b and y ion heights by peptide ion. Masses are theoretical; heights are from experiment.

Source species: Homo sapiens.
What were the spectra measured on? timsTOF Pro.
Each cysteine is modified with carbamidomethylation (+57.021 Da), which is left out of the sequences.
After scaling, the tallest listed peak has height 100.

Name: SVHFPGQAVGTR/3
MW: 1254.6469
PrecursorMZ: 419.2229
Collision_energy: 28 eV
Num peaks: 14
276.167 16 y2
313.158 18 b6++
324.167 74 b3
333.188 15 y3
432.257 40 y4
471.235 83 b4
503.294 100 y5
568.288 10 b5
625.309 46 b6
631.352 16 y6
688.374 8 y7
753.368 19 b7
785.426 9 y8
824.405 15 b8

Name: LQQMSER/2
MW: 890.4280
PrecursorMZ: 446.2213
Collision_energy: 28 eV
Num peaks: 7
242.150 72 b2
304.162 99 y2
370.208 57 b3
391.194 57 y3
522.234 89 y4
650.293 100 y5
778.351 75 y6

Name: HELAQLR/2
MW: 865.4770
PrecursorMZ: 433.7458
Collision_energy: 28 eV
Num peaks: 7
267.109 98 b2
288.203 89 y2
416.262 76 y3
487.299 81 y4
579.289 98 b5
600.383 100 y5
729.425 83 y6

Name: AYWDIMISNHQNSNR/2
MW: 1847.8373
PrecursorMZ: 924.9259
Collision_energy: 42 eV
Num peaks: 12
421.187 87 b3
490.237 63 y4
536.214 65 b4
618.295 77 y5
649.298 70 b5
755.354 100 y6
780.339 52 b6
869.397 33 y7
956.429 55 y8
1069.513 55 y9
1200.554 89 y10
1359.615 37 b11

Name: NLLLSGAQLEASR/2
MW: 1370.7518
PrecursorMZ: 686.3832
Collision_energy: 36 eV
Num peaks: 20
228.134 27 b2
262.151 17 y2
333.188 18 y3
341.218 50 b3
454.302 25 b4
462.231 14 y4
541.334 11 b5
575.315 22 y5
598.356 10 b6
669.393 19 b7
703.373 23 y6
774.410 20 y7
797.452 14 b8
831.432 39 y8
910.536 7 b9
918.464 100 y9
1031.548 50 y10
1039.578 3 b10
1110.615 10 b11
1144.632 26 y11

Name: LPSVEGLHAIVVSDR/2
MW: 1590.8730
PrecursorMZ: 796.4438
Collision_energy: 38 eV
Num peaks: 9
476.246 69 y4
526.287 71 b5
575.315 58 y5
759.436 72 y7
833.452 57 b8
896.495 100 y8
1017.573 66 b10
1066.600 58 y10
1195.643 95 y11